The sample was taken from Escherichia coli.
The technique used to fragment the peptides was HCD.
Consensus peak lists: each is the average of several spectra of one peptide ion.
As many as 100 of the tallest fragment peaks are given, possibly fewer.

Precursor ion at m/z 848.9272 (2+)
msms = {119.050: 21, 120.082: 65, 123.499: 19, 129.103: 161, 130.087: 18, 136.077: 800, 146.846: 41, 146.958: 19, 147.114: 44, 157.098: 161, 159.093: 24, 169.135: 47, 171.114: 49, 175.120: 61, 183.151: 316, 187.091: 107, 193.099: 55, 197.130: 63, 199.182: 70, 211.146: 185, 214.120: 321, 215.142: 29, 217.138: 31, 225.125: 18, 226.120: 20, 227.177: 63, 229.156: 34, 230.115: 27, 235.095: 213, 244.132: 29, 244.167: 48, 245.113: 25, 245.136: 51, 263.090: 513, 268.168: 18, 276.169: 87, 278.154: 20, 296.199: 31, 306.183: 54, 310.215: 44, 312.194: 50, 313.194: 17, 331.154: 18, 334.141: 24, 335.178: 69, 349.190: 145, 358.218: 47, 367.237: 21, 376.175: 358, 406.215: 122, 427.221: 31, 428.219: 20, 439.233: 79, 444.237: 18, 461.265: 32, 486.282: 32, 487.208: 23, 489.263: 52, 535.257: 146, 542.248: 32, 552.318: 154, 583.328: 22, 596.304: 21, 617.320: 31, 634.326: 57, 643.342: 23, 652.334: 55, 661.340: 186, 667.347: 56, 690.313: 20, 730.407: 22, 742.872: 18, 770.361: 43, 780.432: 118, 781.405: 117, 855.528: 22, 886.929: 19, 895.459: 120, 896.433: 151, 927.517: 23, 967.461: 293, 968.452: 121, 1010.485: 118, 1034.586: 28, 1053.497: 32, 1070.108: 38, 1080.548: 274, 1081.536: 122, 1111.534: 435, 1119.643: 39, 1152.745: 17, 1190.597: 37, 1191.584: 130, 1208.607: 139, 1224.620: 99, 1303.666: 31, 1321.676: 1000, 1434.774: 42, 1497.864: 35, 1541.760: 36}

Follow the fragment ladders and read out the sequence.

The precursor at m/z 848.9272, charge 2+, has a neutral mass of 1695.840 Da.

Here is the y series, read from the C-terminus and starting from water plus a proton (19.018):
y1 147.114: +128.096 = K
y2 278.154: +131.040 = M
y3 335.178: +57.024 = G
y4 406.215: +71.037 = A
y5 535.257: +129.042 = E
y6 634.326: +99.069 = V
y7 781.405: +147.079 = F
y8 896.433: +115.028 = D
y9 967.461: +71.028 = A
y10 1080.548: +113.087 = L/I
y11 1208.607: +128.059 = Q
y12 1321.676: +113.069 = L/I
y13 1434.774: +113.098 = L/I
Whole peptide (MH+) minus the last y ion: 262.07 = possibly D + M(+15.99), or M + M

We read the b series from the N-terminus, starting from a proton (1.007):
b2 263.090: +262.083 = possibly D + F, or M + M
b3 376.175: +113.085 = L/I
b4 489.263: +113.088 = L/I
b5 617.320: +128.057 = Q
b6 730.407: +113.087 = L/I

That gives {262.083}LLQLADFVEAGMK; these steps do not settle the rest. L is written for L/I.

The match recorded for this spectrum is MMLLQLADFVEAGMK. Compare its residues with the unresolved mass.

MM weighs 262.081, for the gap of 262.083.
Whole peptide: calculated 1695.840 Da, measured 1695.840.

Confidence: 0.99
Peak identities: 120.082 immonium F | 129.103 y1-H2O+ | 130.087 y1-NH3+ | 147.114 y1+ | 199.182 internal LL-CO | 217.138 internal ML-CO | 227.177 internal LL | 235.095 a2+ | 245.136 internal ML | 263.090 b2+ | 278.154 y2+ | 313.194 internal QLA | 334.141 internal ADF | 335.178 y3+ | 358.218 internal MLL | 376.175 b3+ | 406.215 y4+ | 428.219 internal QLAD | 461.265 a4+ | 486.282 internal MLLQ | 489.263 b4+ | 535.257 y5+ | 617.320 b5+ | 634.326 y6+ | 730.407 b6+ | 781.405 y7+ | 896.433 y8+ | 967.461 y9+ | 968.452 y9+ isotope | 1080.548 y10+ | 1081.536 y10+ isotope | 1190.597 y11-H2O+ | 1191.584 y11-NH3+ | 1208.607 y11+ | 1303.666 y12-H2O+ | 1321.676 y12+ | 1434.774 y13+